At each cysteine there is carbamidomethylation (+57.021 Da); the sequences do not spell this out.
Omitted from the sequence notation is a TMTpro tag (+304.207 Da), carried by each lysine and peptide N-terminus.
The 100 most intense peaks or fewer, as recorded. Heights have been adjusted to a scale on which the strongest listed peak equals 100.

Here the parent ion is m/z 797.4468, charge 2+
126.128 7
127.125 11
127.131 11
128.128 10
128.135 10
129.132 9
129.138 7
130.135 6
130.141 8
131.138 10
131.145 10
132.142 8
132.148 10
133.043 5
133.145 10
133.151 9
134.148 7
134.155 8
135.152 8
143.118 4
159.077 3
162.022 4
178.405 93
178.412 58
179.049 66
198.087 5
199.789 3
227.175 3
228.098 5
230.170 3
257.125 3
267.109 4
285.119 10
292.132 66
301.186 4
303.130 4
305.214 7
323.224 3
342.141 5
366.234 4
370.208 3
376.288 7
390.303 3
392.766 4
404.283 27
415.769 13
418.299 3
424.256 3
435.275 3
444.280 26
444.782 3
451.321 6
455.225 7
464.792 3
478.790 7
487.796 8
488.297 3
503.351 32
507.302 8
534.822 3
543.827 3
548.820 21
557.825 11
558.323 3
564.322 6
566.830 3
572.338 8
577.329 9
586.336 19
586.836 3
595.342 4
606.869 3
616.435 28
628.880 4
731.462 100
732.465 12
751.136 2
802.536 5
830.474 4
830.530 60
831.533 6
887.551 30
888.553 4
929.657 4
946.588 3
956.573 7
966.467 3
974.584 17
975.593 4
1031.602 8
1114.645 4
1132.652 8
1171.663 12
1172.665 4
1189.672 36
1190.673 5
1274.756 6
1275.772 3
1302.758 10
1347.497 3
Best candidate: VVLDVGSGTGILC
Match probability: 99%
Error: +1.4 ppm; Matched intensity: 63%; Cleavages seen: 12 of 12; From protein: Protein arginine N-methyltransferase 1 (PRMT1, Q99873); Protein positions: 91-103; Species: Homo sapiens; Specificity: one end was not made by the enzyme
Peak annotations:
m/z 179.049: y1
m/z 292.132: y2
m/z 404.283: b1
m/z 503.351: b2
m/z 616.435: b3
m/z 731.462: b4
m/z 830.530: b5
m/z 887.551: b6
m/z 974.584: b7
m/z 1031.602: b8
m/z 1132.652: b9
m/z 1189.672: b10
m/z 1302.758: b11
m/z 956.573: b7-H2O
m/z 1114.645: b9-H2O
m/z 1171.663: b10-H2O
m/z 376.288: a1
m/z 802.536: a5
m/z 946.588: a7
m/z 1274.756: a11
m/z 159.077: int(GT)
m/z 227.175: int(IL)
m/z 303.130: int(GSGT)
m/z 133.043: imm C(cam)
m/z 305.214: intact tag
m/z 126.128: reporter ion
m/z 127.125: reporter ion
m/z 127.131: reporter ion
m/z 128.128: reporter ion
m/z 128.135: reporter ion
m/z 129.132: reporter ion
m/z 129.138: reporter ion
m/z 130.135: reporter ion
m/z 130.141: reporter ion
m/z 131.138: reporter ion
m/z 131.145: reporter ion
m/z 132.142: reporter ion
m/z 132.148: reporter ion
m/z 133.145: reporter ion
m/z 133.151: reporter ion
m/z 134.148: reporter ion
m/z 134.155: reporter ion
m/z 135.152: reporter ion
m/z 732.465: b4 iso1
m/z 831.533: b5 iso1
m/z 888.553: b6 iso1
m/z 975.593: b7 iso1
m/z 1172.665: b10-H2O iso1
m/z 1190.673: b10 iso1

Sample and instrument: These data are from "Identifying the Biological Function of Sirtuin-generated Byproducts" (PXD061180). Organism of origin: Homo sapiens. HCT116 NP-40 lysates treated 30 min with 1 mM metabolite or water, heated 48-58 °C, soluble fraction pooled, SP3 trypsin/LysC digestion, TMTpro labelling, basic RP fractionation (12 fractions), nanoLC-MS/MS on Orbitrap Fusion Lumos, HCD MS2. Experimental condition: strain: HCT116; material: cell lysate; extract: soluble fraction after 48-58 °C heat gradient; multiplexed treatments: water control, O-acetyl-ADP-ribose, ADP-ribose, nicotinamide, NAD, AMP (1 mM each). Proteins were proteolysed with trypsin. Instrument used: Orbitrap Fusion Lumos. Fragmentation used: HCD.